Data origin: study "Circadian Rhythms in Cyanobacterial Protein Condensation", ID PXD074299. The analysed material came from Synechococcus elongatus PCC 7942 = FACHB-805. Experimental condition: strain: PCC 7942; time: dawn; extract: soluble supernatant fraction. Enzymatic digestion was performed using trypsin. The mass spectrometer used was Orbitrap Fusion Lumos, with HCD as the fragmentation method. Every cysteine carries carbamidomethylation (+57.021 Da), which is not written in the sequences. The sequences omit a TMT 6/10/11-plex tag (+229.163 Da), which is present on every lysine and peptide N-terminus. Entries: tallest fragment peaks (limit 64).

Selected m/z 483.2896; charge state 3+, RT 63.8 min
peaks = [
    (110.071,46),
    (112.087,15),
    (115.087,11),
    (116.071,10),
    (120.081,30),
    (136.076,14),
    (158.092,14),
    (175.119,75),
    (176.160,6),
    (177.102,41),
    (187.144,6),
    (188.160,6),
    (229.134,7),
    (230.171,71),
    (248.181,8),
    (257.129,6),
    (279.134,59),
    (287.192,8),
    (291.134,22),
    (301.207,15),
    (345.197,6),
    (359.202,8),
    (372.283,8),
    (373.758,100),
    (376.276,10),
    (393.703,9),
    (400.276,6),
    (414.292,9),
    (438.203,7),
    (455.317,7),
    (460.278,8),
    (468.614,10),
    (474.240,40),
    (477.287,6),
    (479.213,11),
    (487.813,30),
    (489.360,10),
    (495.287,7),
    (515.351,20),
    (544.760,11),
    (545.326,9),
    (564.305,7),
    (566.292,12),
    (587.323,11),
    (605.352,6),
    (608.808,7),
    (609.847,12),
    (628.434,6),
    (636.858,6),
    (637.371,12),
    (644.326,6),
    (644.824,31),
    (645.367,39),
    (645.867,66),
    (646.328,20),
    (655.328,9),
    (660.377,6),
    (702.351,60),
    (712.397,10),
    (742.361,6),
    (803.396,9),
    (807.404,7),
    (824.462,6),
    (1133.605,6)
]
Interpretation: EDLDTLKR
How sure: firm
PTMs: only the fixed ones
Error: +1.5 ppm
Matched intensity: 41%
Bond coverage: 6 of 7
Observed mass: 1446.847 Da
Stretches of unproven order: L6-K7
Ions assigned:
R-17 immonium 112.087
y1-17 158.092
y1 175.119
tag ion 230.171
y4^2+ 373.758
b2 474.240
precursor-18^3+ 477.287
y6^2+ 487.813
y2-17 515.351
y7^2+ 545.326
b3 587.323
y3-17 628.434
b7^2+ 637.371
b4 702.351
b5 803.396